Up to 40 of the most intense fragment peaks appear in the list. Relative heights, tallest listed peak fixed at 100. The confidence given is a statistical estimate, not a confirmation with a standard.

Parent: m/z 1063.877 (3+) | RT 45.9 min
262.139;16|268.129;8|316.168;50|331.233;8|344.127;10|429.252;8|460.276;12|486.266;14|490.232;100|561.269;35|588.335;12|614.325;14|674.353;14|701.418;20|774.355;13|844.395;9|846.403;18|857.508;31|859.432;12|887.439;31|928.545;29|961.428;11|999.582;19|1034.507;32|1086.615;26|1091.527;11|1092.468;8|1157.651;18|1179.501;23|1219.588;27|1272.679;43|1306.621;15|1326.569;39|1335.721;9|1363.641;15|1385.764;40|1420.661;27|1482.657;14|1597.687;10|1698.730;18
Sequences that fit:
1. SRLEGAC[Carbamidomethyl]IFGQSGGPTSVIN[Deamidated]ASAAGVIQEALK 0.99
Matched intensity: 54% | Bond coverage: 21 of 31 | Source protein: Pyrophosphate--fructose 6-phosphate 1-phosphotransferase (pfp, A3DCA6) | Position in protein: 2-33 | Measured neutral mass: 3188.609 Da | Order not fixed by the main ion series: S1-E4, G5-A6, P15-V18, G25-V26, A30-K32
Marked peaks:
262.139;16 <?>|268.129;8 <?>|316.168;50 <?>|331.233;8 <y3>|344.127;10 <?>|429.252;8 <?>|460.276;12 <y4>|486.266;14 <b4>|490.232;100 <?>|561.269;35 <?>|588.335;12 <y5>|614.325;14 <b6>|674.353;14 <?>|701.418;20 <y6>|774.355;13 <b7>|844.395;9 <b17-H2O++>|846.403;18 <?>|857.508;31 <y8>|859.432;12 <?>|887.439;31 <b8>|928.545;29 <y9>|961.428;11 <?>|999.582;19 <y10>|1034.507;32 <b9>|1086.615;26 <y11>|1091.527;11 <b10>|1092.468;8 <?>|1157.651;18 <y12>|1179.501;23 <?>|1219.588;27 <b11>|1272.679;43 <y13>|1306.621;15 <b12>|1326.569;39 <?>|1335.721;9 <?>|1363.641;15 <b13>|1385.764;40 <y14>|1420.661;27 <b14>|1482.657;14 <?>|1597.687;10 <?>|1698.730;18 <?>

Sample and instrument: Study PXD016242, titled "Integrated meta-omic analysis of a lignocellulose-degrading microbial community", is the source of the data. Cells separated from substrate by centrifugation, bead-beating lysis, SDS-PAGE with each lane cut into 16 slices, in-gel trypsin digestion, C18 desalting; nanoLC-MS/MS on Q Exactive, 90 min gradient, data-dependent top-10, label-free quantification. Conditions of this sample: organism: SEM1b microbial consortium (Ruminiclostridium thermocellum, Coprothermobacter proteolyticus, Methanothermobacter thermautotrophicus and others); material: cells from culture; medium: spruce cellulose medium; time: 18 h. Proteins were subjected to digestion with trypsin. Mass spectrometer Q Exactive, fragmentation HCD.